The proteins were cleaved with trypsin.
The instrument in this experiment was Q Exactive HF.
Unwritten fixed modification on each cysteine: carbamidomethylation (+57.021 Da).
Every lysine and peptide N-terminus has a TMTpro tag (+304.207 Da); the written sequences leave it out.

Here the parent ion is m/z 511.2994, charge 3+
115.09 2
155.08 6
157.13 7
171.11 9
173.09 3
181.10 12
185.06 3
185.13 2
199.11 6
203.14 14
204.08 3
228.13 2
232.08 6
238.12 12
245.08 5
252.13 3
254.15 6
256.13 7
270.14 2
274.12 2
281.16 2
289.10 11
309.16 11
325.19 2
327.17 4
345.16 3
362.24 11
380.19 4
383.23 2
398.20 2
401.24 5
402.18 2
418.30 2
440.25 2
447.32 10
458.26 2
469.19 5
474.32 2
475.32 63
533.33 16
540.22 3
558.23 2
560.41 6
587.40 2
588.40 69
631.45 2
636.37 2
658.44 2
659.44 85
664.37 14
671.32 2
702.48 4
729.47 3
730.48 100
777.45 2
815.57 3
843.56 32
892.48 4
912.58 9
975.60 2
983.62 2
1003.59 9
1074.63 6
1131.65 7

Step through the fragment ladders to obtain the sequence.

Precursor m/z 511.2994, charge 3+, neutral mass 1530.876 Da.

y series, read from the C-terminus, starting from water plus a proton (19.018):
y2 203.14: +184.12 = tentatively A + L/I, order unknown
y4 401.24: +198.10 = tentatively P + T, order unknown
y5 458.26: +57.02 = G
Last y -> MH+ (whole peptide): 1073.62 = unidentified residues

b series, N-terminal end first, starting from the mass of a proton (1.007):
b1 362.24: +361.23 = G with the terminal +304.21
b2 475.32: +113.08 = L/I
b3 588.40: +113.08 = L/I
b4 659.44: +71.04 = A
b5 730.48: +71.04 = A
b6 843.56: +113.08 = L/I
b7 1003.59: +160.03 = C(+57.02)
b8 1074.63: +71.04 = A
b9 1131.65: +57.02 = G

So far the sequence reads GLLAALCAG<gap 198.10><gap 184.12>, with masses in place of the unread parts. L = Leu or Ile.

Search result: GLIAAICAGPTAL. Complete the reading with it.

198.10: PT, 198.100 by calculation
184.12: AL, 184.121 by calculation
Total: 1530.876 Da calculated, 1530.876 Da from the precursor.

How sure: confident, 99%
Identified fragments: 730.48 = b5, 659.44 = b4, 588.40 = b3, 475.32 = b2, 843.56 = b6, 203.14 = y2, 238.12 = internal GPT-H2O, 181.10 = internal PT-H2O, 362.24 = b1, 289.10 = internal CAG, 447.32 = a2, 171.11 = internal PT-CO, 1003.59 = b7, 1131.65 = b9, 256.13 = internal GPT, 560.41 = a3, 155.08 = internal GP, 232.08 = internal CA, 199.11 = internal PT, 1074.63 = b8, 401.24 = y4, 327.17 = internal AGPT, 702.48 = a5, 173.09 = internal TA, 252.13 = internal PTA-H2O, 815.57 = a6, 345.16 = internal AIC, 204.08 = internal CA-CO, 975.60 = a7, 458.26 = y5, 274.12 = internal IC, 402.18 = internal ICAG, 185.13 = y2-H2O, 383.23 = y4-H2O, 671.32 = y7-H2O, 631.45 = a4, 440.25 = y5-H2O, 270.14 = internal PTA